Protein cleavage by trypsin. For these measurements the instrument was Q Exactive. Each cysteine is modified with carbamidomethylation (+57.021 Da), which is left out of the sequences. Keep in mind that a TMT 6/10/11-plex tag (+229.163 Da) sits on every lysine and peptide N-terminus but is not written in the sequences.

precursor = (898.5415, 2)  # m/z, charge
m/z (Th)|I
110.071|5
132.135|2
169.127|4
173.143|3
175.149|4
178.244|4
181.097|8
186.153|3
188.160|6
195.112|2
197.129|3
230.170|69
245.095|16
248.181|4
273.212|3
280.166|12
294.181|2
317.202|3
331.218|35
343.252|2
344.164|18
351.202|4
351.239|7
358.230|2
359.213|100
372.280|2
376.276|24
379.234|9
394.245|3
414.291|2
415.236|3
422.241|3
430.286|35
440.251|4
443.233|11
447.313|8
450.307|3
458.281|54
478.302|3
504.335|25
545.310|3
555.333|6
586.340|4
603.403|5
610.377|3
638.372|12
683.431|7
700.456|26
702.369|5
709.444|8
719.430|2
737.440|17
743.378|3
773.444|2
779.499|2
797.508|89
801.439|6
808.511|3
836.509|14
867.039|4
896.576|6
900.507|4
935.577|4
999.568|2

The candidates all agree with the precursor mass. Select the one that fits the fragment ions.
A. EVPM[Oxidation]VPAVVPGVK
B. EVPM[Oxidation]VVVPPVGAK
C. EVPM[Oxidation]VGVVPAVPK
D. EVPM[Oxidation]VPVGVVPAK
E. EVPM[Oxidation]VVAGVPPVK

Candidate B, EVPM[Oxidation]VVVPPVGAK. Count of matched b and y ions: 7 for A, 14 for B, 7 for C, 8 for D and 9 for E.

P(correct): 99%
Assignments:
- 376.276: y1
- 447.313: y2
- 504.335: y3
- 603.403: y4
- 700.456: y5
- 797.508: y6
- 896.576: y7
- 359.213: b1
- 458.281: b2
- 555.333: b3
- 702.369: b4
- 801.439: b5
- 900.507: b6
- 999.568: b7
- 683.431: y5-NH3
- 638.372: b4-CH4SO
- 737.440: b5-CH4SO
- 836.509: b6-CH4SO
- 935.577: b7-CH4SO
- 331.218: a1
- 430.286: a2
- 773.444: a5
- 195.112: internal PP
- 197.129: internal VP
- 245.095: internal PM[Oxidation]
- 294.181: internal VPP
- 344.164: internal VPM[Oxidation]
- 351.202: internal PPVG
- 422.241: internal PPVGA
- 443.233: internal VPM[Oxidation]V
- 230.170: cleaved tag